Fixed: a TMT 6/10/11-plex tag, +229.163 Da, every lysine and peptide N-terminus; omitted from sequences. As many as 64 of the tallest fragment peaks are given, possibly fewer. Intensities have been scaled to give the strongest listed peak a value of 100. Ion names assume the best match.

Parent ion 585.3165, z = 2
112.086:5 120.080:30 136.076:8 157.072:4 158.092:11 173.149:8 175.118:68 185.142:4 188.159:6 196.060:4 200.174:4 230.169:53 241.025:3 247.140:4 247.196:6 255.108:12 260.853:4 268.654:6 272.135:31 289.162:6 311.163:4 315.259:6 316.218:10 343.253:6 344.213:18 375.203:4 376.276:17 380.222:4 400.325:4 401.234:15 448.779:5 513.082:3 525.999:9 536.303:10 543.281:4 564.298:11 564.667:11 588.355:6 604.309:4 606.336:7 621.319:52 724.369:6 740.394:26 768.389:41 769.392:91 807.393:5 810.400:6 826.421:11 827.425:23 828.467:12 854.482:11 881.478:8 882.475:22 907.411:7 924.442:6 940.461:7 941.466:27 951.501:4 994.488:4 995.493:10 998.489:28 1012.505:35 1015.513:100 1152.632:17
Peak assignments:
175.118 → y1
289.162 → y2
606.336 → y5
769.392 → y6
826.421 → y7
344.213 → b1
401.234 → b2
564.298 → b3
621.319 → b4
768.389 → b5
881.478 → b6
158.092 → y1-NH3
272.135 → y2-NH3
316.218 → a1
536.303 → a3
740.394 → a5
375.203 → int. FIN
112.086 → R-NH3 immonium
120.080 → F immonium
136.076 → Y immonium
230.169 → tag ion
Top candidate: NGYGFINR
Certainty: 0.65
Lower-ranked matches: NGYGFLNR, probability 0.35
The sequence fits with Ile and with Leu.

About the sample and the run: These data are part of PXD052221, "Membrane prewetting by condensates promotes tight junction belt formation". The biological material was derived from Canis lupus familiaris. Recorded for this sample: strain: MDCK-II. Cleavage enzyme: trypsin. The mass spectrometer used for acquisition was Orbitrap Fusion Lumos.